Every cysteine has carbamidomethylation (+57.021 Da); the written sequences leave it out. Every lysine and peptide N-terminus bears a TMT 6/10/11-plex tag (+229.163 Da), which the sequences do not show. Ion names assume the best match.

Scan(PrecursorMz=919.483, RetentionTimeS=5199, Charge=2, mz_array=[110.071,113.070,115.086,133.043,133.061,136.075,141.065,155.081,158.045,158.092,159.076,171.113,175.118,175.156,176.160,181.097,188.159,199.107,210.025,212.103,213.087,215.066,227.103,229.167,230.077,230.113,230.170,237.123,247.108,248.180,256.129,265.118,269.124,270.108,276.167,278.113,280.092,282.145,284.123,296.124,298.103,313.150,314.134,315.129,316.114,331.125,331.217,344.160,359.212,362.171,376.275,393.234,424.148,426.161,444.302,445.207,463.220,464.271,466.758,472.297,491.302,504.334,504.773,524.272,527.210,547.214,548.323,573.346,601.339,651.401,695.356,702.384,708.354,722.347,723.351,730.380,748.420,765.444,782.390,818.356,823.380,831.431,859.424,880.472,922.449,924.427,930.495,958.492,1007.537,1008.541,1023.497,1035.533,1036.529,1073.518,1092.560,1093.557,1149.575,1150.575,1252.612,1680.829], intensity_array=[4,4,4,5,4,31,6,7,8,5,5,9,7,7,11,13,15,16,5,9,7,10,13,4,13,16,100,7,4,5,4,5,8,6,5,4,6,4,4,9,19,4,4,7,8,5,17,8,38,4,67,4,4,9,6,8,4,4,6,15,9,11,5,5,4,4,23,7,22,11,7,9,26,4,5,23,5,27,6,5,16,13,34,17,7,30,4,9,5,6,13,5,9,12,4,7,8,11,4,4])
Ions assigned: whole tag = 230.170, a(1) = 331.217, b(1) = 359.212, y(1) = 376.275, a(2) = 444.302, b(2) = 472.297, y(2) = 504.334, a(3) = 573.346, b(3) = 601.339, y(3) = 651.401, a(4) = 702.384, b(4) = 730.380, y(4)-NH3 = 748.420, y(4) = 765.444, a(5) = 831.431, b(5) = 859.424, y(5) = 880.472, a(6) = 930.495, b(6) = 958.492, b(7) = 1073.518
Likeliest peptide: ELEEEVN[Deamidated]NFQK
Assignment confidence: 0.99
Not ruled out: none close
Chemical formula: C75[13C]8H130N16[15N]2O28; Monoisotopic mass: 1836.9511 Da; Share of listed intensity explained: 41%; Bond coverage: 10 of 10; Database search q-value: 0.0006; Source protein: Septin-11 (SEPTIN11, Q9NVA2); Protein's organism: Homo sapiens; Order taken from the database: none

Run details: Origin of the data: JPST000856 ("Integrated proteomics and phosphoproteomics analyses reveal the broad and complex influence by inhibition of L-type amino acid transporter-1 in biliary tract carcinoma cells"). organism=Homo sapiens. Recorded for this sample: strain: KKU-213; material: biliary tract cancer cells; extract: whole proteome. Digestion: trypsin. For these measurements the instrument was Q Exactive.